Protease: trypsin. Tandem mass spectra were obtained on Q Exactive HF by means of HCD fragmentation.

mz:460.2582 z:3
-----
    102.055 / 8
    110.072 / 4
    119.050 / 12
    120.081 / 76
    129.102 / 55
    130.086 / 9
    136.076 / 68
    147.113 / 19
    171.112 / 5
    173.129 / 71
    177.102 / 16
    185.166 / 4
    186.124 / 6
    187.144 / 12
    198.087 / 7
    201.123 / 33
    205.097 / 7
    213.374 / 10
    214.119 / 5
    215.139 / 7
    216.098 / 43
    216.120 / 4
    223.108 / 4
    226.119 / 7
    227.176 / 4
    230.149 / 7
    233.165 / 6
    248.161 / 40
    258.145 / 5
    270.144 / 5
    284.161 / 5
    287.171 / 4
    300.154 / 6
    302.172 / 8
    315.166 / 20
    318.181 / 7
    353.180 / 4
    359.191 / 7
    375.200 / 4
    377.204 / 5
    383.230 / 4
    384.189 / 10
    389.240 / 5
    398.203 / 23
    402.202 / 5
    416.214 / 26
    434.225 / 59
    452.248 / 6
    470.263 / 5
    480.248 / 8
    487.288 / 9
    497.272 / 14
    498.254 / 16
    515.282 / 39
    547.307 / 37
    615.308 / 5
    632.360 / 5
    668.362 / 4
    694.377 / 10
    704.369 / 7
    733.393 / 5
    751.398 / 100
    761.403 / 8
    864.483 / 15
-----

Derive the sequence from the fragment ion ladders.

The precursor sits at m/z 460.2582 with charge 3+, so the neutral mass is 1377.753 Da.

In the y series, reading runs from the C-terminus and begins at water plus a proton (19.018):
y1 147.113: +128.095 = K
y2 248.161: +101.048 = T
y3 377.204: +129.043 = E
y4 434.225: +57.021 = G
y5 547.307: +113.082 = L/I
y6 694.377: +147.070 = F
y7 751.398: +57.021 = G
y8 864.483: +113.085 = L/I
From the last y ion to the intact peptide (MH+): 514.28 = a gap, not read here

b ions read from the N-terminal end; the starting point is a proton (1.007):
b2 201.123: +200.116 = a gap that could be L/I + S, or T + V
b3 302.172: +101.049 = T
b4 416.214: +114.042 = N
b5 515.282: +99.068 = V

Result: [200.116 Da]TNVLGFLGETK, incomplete where a mass is shown. Leu and Ile weigh the same, so both are written L.

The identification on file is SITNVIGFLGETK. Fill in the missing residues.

SI accounts for the 200.116 gap (calc. 200.116).
The peptide's calculated mass is 1377.750 Da.

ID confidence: very high, 99%
What each peak is:
- imm. E, 102.055
- imm. F, 120.081
- y1-H2O, 129.102
- y1-NH3, 130.086
- y1, 147.113
- int IG, 171.112
- a2, 173.129
- int GF-CO, 177.102
- int NV-CO, 186.124
- int IT-CO, 187.144
- int TN-H2O, 198.087
- b2, 201.123
- int GF, 205.097
- int NV, 214.119
- int IT, 215.139
- int TN, 216.098
- y2-H2O, 230.149
- y2, 248.161
- b3-H2O, 284.161
- int LGE, 300.154
- b3, 302.172
- int TNV, 315.166
- int IGF, 318.181
- y3-H2O, 359.191
- int GFLG, 375.200
- y3, 377.204
- b4-H2O, 398.203
- b4, 416.214
- y4, 434.225
- a5, 487.288
- b5-H2O, 497.272
- b5-NH3, 498.254
- b5, 515.282
- y5, 547.307
- b7-NH3, 668.362
- y6, 694.377
- y7-H2O, 733.393
- y7, 751.398
- y8, 864.483